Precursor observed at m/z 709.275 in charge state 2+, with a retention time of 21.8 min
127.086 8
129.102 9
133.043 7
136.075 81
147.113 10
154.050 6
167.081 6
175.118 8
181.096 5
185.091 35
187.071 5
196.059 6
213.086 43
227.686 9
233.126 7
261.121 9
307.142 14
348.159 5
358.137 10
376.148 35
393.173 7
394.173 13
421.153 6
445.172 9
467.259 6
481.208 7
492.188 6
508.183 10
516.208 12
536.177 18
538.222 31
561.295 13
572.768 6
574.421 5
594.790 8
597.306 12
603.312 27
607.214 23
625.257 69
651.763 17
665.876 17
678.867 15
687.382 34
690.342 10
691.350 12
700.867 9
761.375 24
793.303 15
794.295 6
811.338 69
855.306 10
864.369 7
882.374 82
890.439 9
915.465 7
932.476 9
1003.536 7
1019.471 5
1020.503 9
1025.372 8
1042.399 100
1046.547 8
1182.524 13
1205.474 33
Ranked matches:
#1 DPYC(+57.02)AWSGSSC(+57.02)K (confidence 0.99)
Mods: carbamidomethylation on C4 and carbamidomethylation on C11
Molecular formula: C59H84N16O21S2
Matched intensity: 68%
Backbone bonds with an ion: 11 of 11
Marked peaks:
* 1042.40 = y9
* 882.37 = y8
* 136.08 = imm Y
* 625.26 = y6
* 811.34 = y7
* 213.09 = b2
* 185.09 = a2
* 376.15 = b3
* 1205.47 = y10
* 538.22 = y5
* 607.21 = b5
* 536.18 = b4
* 651.76 = y11 2+
* 793.30 = b6
* 307.14 = y2
* 394.17 = y3
* 147.11 = y1
* 508.18 = a4
* 358.14 = b3-H2O
* 261.12 = int. PY
* 129.10 = y1-H2O
* 1025.37 = y9-NH3
* 133.04 = imm C(cam)
* 864.37 = y8-H2O
* 481.21 = y4
* 233.13 = int. PY-CO
* 421.15 = int. PYC(+57.02)
* 492.19 = int. PYC(+57.02)A
* 348.16 = a3

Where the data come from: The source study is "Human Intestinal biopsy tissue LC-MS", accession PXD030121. Taxonomy: Homo sapiens. Experimental condition: material: colon biopsy tissue; clinical group: severe ulcerative colitis; treatment: none (no infliximab history). Proteins were subjected to digestion with trypsin. Spectra were acquired by HCD fragmentation; the instrument was Orbitrap Exploris 480.